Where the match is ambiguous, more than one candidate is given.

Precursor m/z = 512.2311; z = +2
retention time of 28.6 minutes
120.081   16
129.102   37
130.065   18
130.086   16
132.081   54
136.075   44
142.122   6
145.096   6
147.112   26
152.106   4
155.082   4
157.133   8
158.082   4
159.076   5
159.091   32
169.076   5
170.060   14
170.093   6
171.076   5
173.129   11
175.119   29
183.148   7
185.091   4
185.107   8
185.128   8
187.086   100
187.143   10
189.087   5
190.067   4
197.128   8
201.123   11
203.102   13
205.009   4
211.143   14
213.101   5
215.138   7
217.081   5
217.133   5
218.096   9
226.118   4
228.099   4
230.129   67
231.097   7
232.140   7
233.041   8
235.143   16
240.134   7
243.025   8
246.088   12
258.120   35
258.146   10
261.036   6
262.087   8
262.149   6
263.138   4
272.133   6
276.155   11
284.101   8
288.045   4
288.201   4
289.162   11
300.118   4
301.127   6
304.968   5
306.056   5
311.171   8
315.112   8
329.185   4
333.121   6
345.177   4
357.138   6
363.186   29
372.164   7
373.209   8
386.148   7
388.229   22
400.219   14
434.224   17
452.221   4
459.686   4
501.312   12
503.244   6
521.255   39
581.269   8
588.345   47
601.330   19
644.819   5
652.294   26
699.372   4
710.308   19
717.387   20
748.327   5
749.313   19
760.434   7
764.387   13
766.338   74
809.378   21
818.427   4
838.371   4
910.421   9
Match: AWNMSASEK
Assignment confidence: confident
Lower-ranked matches: none
Molecular formula: C43H66N12O15S; Mass error: -1.4 ppm; Explained intensity: 35%; Cleavages seen: 7 of 8; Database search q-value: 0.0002; Species: Mus musculus; Precursor neutral mass: 1022.448 Da
Peak annotations: 147.112: y1, 276.155: y2, 363.186: y3, 434.224: y4, 521.255: y5, 652.294: y6, 766.338: y7, 258.120: b2, 372.164: b3, 129.102: y1-H2O, 130.086: y1-NH3, 258.146: y2-H2O, 345.177: y3-H2O, 503.244: y5-H2O, 748.327: y7-H2O, 749.313: y7-NH3, 230.129: a2, 315.112: int(NMS-H2O), 333.121: int(NMS), 159.091: immonium W

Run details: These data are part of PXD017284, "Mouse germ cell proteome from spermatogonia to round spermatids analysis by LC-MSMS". Sample origin: Mus musculus. Sample details: material: male germ cells; time: round spermatids; fraction: fraction 1. For digestion, trypsin was used. Instrument = Q Exactive HF; fragmentation = HCD.